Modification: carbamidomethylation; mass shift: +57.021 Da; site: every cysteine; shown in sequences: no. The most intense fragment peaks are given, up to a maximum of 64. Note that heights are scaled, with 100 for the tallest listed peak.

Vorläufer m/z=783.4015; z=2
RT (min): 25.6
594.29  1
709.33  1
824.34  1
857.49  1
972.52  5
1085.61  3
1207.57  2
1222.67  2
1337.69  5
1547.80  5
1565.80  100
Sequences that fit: {"IDDHLDDAQAIIAR": "99%"}
Molecular formula: C66H108N20O24
Calculated monoisotopic mass: 1564.7845 Da
Explained intensity: 96%
Bond coverage: 7 of 13
From protein: Vesicle transport through interaction with t-SNAREs 1A (AM587_10003074, W2FXH8)
Location: 121-134
Measured neutral mass: 1564.788 Da
Stretches of unproven order: I1-D2, A8-I11, I12-R14
Matched peaks:
* 594.29 = b5
* 709.33 = b6
* 824.34 = b7
* 857.49 = y8
* 972.52 = y9
* 1085.61 = y10
* 1207.57 = b11
* 1222.67 = y11
* 1337.69 = y12
* 1565.80 = parent

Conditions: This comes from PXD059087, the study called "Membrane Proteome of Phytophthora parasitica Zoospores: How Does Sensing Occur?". Sample organism: Phytophthora nicotianae. Experimental condition: material: zoospore flagella membrane fraction; time: zoospore stage; medium: V8 liquid medium, then 2% water agar for 7 days, zoospores released in water; extract: membrane-enriched (Mem-PER), SDS-PAGE gel band in-gel tryptic digest. enzyme=trypsin. The measurements were made on timsTOF Pro.